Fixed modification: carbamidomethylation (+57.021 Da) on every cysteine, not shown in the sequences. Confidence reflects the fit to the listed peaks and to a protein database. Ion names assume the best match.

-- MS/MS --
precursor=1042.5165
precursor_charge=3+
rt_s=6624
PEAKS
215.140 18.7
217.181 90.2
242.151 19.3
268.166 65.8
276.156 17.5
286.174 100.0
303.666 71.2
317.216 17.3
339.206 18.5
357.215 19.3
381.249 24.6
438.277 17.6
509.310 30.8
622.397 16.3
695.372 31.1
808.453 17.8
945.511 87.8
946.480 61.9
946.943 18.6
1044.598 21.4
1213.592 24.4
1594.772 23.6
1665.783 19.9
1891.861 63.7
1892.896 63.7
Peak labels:
b3 286.174
y8 945.511
b3-H2O 268.166
y6 695.372
b6-H2O 509.310
b4-H2O 381.249
y9 1044.598
y14 1665.783
internal LAG 242.151
internal LT 215.140
y7 808.453
y3 317.216
b7-H2O 622.397
Best candidate: ALTLAGIDYTTNPEDDYDLVHINTYGLK (high)
PTMs: none
Chemical formula: C140H213N33O48
Monoisotopic mass: 3124.5241 Da
Error: +1.1 ppm
Share of listed intensity explained: 49%
Cleavages seen: 7 of 27
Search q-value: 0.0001
Precursor neutral mass: 3124.528 Da
Order not fixed by the main ion series: A1-T3, L4-E14, D15-L19, N23-Y25, G26-K28

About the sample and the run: This one is from Streptococcus mutans serotype C. The sample: material: cytoplasmic membrane; medium: Terleckyj defined medium; genotype: wild type. Cleaved with trypsin. The peptides were measured on Q Exactive HF.